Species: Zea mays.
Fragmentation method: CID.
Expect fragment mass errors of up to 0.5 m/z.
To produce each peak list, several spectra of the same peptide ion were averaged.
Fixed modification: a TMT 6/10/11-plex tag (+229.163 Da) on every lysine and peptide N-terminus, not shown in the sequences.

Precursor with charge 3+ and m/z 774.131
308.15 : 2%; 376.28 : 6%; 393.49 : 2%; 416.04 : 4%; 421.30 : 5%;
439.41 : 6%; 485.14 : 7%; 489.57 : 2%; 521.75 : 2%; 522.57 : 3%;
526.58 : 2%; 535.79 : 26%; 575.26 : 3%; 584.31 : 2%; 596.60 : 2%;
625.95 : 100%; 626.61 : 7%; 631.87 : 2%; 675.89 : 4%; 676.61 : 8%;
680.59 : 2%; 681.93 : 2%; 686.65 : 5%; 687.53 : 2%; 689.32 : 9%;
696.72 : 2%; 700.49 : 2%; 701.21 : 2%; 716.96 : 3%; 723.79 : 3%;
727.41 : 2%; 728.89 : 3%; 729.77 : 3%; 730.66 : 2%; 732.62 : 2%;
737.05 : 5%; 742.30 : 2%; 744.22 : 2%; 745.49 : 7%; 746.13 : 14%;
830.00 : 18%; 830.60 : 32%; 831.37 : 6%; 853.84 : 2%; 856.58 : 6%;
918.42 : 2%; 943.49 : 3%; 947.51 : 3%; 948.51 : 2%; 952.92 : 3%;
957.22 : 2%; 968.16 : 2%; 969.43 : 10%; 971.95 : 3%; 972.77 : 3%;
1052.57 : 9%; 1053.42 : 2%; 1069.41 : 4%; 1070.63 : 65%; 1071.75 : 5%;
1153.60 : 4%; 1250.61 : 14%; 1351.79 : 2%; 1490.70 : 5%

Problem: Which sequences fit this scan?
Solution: {"ISPVTEITPPLIPEDLK": 0.99}

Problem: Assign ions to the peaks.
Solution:
- 376.28: y_1
- 535.79: b_8++
- 575.26: b_9-H2O++
- 625.95: y_9++
- 676.61: y_10++
- 689.32: b_11++
- 727.41: b_5
- 737.05: b_12-H2O++
- 746.13: b_12++
- 830.60: y_5
- 856.58: b_6
- 943.49: y_6
- 969.43: b_7
- 1052.57: b_8-H2O
- 1053.42: b_8-H2O isotope
- 1070.63: b_8
- 1071.75: b_8 isotope
- 1153.60: y_8
- 1250.61: y_9
- 1351.79: y_10
- 1490.70: b_12

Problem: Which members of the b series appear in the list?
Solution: b5, b6, b7, b8, b11 and b12.

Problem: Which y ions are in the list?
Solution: y1, y5, y6, y8, y9 and y10.